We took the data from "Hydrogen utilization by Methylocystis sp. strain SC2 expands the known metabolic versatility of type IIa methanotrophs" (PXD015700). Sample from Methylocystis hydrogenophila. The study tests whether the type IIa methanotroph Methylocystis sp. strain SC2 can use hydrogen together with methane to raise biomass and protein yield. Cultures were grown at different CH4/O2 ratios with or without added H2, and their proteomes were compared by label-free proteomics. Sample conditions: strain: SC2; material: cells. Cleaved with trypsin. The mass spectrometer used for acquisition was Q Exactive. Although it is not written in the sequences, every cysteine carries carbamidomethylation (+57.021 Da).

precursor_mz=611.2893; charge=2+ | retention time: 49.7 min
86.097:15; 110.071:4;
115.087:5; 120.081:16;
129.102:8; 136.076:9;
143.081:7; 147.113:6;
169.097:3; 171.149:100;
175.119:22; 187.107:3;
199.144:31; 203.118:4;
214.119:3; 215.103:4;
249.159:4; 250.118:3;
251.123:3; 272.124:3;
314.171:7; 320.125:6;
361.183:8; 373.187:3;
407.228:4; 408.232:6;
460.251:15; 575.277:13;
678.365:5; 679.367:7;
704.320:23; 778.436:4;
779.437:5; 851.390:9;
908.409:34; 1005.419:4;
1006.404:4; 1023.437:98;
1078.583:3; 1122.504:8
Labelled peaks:
175.12	y1
361.18	y3
460.25	y4
575.28	y5
704.32	y6
851.39	y7
908.41	y8
1023.44	y9
1122.50	y10
199.14	b2
314.17	b3
1005.42	y9-H2O
1006.40	y9-NH3
171.15	a2
187.11	int VD-CO
215.10	int VD
272.12	int VDG
320.13	int DGF
120.08	immonium F
Interpretation: VVDGFEDVADR (very high, 99%)
Modified residues: none | Formula: C52H80N14O20 | Precursor mass error: -2.7 ppm | Bonds covered: 9 of 10 | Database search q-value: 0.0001 | Order taken from the database: A9-D10